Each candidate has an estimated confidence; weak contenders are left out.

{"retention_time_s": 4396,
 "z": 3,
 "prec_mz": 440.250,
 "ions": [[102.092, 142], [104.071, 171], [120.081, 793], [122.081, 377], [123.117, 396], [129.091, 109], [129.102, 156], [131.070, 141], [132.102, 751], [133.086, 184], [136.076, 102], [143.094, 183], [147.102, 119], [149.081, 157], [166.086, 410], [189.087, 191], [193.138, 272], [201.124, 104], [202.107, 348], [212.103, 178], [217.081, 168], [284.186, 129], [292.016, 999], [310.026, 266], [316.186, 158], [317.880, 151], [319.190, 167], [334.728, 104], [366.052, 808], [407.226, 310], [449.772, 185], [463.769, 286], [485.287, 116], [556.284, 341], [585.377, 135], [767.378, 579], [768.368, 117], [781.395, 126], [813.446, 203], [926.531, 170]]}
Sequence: KEKVNVDIINF [0.90]
PTMs: none; Elemental formula: C60H99N15O18; Bonds covered: 3 of 10; Precursor neutral mass: 1317.728 Da
Fragment annotation: immonium F (120.081) | y1 (166.086) | b7^2 (407.226) | b8^2 (463.769) | b7 (813.446) | b8 (926.531)

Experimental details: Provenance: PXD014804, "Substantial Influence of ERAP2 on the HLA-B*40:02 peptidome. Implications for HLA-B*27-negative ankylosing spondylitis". The material is from Homo sapiens. The sample: strain: HMy2.C1R transfected with HLA-B*40:02; material: B lymphoblastoid cells; extract: HLA class I-bound peptides (W6/32 immunoaffinity, acid elution). Was there a digestion step? No, the peptides were measured without protease treatment. How were the spectra acquired? On Q Exactive, using HCD.